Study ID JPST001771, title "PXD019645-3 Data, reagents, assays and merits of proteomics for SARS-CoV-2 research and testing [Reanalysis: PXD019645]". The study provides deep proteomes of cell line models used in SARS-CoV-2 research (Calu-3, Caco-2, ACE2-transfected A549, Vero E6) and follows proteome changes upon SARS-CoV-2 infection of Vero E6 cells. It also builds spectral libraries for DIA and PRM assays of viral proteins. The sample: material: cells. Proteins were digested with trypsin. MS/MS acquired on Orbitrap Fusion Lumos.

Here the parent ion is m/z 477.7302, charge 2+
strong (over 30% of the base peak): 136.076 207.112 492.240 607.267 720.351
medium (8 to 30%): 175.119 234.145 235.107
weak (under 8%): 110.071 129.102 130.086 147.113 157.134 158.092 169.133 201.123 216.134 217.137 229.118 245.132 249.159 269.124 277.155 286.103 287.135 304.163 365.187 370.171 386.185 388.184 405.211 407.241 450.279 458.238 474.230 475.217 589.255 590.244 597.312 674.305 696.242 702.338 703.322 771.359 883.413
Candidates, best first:
1. AYLDSTER [confident, 99%]
Precursor error: +0.4 ppm | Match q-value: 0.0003 | Observed mass: 953.446 Da | Stretches of unproven order: none
Ions assigned:
m/z 136.08: immonium Y
m/z 158.09: y1-NH3
m/z 175.12: y1
m/z 201.12: int(LD-CO)
m/z 207.11: a2
m/z 229.12: int(LD)
m/z 235.11: b2
m/z 249.16: int(YL-CO)
m/z 277.16: int(YL)
m/z 287.14: y2-NH3
m/z 304.16: y2
m/z 388.18: y3-NH3
m/z 405.21: y3
m/z 474.23: y4-H2O
m/z 475.22: y4-NH3
m/z 492.24: y4
m/z 589.26: y5-H2O
m/z 590.24: y5-NH3
m/z 607.27: y5
m/z 702.34: y6-H2O
m/z 703.32: y6-NH3
m/z 720.35: y6
m/z 883.41: y7